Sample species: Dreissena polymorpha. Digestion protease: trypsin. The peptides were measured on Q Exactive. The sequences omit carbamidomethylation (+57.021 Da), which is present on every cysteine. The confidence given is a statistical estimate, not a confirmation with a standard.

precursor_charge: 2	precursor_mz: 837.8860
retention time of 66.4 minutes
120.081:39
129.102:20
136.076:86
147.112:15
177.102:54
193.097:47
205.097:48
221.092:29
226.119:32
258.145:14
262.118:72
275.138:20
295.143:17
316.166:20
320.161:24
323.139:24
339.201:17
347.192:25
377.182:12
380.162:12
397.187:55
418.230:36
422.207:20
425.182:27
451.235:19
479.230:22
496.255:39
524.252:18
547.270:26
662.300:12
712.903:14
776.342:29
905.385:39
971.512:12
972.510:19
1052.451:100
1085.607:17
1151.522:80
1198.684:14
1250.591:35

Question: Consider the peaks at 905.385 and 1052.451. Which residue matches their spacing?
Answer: Observed difference: 147.066. Matching residue: phenylalanine (F). Residue mass: 147.068.

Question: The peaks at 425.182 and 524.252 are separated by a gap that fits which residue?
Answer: Gap: 99.070 | Match: valine (V) | Residue mass: 99.068

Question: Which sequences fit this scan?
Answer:
* GFGYVVFENDEAAEK - 99%

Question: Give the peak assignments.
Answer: 120.081 imm. F, 129.102 y1-H2O, 136.076 imm. Y, 147.112 y1, 177.102 a2, 193.097 internal-GY-CO, 205.097 b2, 221.092 internal-GY, 258.145 y2-H2O, 262.118 b3, 320.161 internal-GYV, 347.192 y3, 380.162 y7-NH3^2, 397.187 a4, 418.230 y4, 425.182 b4, 496.255 a5, 524.252 b5, 547.270 y5, 662.300 y6, 776.342 y7, 905.385 y8, 1052.451 y9, 1151.522 y10, 1250.591 y11